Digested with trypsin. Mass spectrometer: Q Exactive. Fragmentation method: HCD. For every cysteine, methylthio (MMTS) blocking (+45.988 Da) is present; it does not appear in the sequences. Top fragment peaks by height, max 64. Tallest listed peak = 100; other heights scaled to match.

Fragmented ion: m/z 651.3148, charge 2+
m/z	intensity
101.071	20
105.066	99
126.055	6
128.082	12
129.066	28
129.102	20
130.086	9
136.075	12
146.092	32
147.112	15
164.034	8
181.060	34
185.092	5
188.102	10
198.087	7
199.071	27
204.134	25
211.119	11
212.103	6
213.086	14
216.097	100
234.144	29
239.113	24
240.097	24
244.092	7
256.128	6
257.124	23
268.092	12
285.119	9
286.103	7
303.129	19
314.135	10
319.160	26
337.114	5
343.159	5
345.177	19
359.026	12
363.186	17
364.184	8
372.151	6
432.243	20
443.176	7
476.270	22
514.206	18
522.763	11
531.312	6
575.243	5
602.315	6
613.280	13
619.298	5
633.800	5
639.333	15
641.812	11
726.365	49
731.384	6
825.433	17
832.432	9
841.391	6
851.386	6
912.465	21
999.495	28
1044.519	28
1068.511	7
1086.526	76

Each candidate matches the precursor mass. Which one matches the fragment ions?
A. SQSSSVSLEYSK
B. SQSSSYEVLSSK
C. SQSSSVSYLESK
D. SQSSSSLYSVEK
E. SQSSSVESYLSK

Candidate C. A count of matched b and y ions gives 10 for A, 8 for B, 12 for C, 7 for D and 9 for E.

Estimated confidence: 99%
Ions assigned:
147.11	y1+
234.14	y2+
363.19	y3+
476.27	y4+
639.33	y5+
726.37	y6+
825.43	y7+
912.47	y8+
999.50	y9+
1086.53	y10+
216.10	b2+
303.13	b3+
129.10	y1-H2O+
130.09	y1-NH3+
345.18	y3-H2O+
1068.51	y10-H2O+
198.09	b2-H2O+
199.07	b2-NH3+
285.12	b3-H2O+
286.10	b3-NH3+
372.15	b4-H2O+
188.10	a2+
364.18	int(SYL)
101.07	imm. Q
136.08	imm. Y